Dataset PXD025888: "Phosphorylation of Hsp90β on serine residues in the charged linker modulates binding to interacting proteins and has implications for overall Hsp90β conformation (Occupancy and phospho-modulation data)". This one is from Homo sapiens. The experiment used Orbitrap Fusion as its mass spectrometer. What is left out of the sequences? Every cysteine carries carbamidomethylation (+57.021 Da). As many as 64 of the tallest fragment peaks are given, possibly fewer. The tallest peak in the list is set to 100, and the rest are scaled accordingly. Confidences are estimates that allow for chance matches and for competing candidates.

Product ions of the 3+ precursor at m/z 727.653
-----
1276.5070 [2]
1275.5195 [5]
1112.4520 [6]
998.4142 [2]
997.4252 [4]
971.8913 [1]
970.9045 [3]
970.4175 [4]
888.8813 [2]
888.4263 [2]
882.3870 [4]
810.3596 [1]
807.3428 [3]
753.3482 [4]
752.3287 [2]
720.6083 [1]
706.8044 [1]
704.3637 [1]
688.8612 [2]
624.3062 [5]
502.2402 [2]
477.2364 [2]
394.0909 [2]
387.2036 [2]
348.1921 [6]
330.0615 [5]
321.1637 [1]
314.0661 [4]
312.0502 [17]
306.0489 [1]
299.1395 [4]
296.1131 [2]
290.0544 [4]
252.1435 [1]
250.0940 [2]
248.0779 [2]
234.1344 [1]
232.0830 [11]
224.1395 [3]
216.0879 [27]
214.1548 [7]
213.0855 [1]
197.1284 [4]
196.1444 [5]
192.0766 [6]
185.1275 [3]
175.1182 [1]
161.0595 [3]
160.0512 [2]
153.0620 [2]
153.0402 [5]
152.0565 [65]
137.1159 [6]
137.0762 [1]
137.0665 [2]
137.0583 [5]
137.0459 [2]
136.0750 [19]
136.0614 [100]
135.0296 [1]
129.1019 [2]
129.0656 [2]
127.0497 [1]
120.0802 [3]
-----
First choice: QIYYSDK[+8.0142]YDDEEFEYR[+10.0083] (confidence 99%)
Mods: a heavy SILAC label on K7 and a heavy SILAC label on R16 | Molecular formula: C86[13C]12H131N15[15N]6O35 | Intensity explained: 23% | Backbone bonds with an ion: 12 of 15 | Source protein: Cyclin-dependent kinases regulatory subunit 1 (CKS1B, P61024) | Organism: Homo sapiens | Observed mass: 2179.937 Da | Stretches of unproven order: Q1-I2, S5-K7
Marked peaks:
ion	m/z
y1	185.1275
y2	348.1921
y3	477.2364
y4	624.3062
y5	753.3482
y6	882.3870
y7	997.4252
y8	1112.4520
y9	1275.5195
y12^2	807.3428
y13^2	888.8813
y14^2	970.4175
b2-H2O	224.1395
b3-H2O	387.2036
b6-H2O	752.3287
b7-H2O	888.4263
a2	214.1548
internal-YSDK[+8.0142]	502.2402
Imm-F	120.0802
Imm-Y	136.0750
y14^2+i	970.9045
y7+i	998.4142
y9+i	1276.5070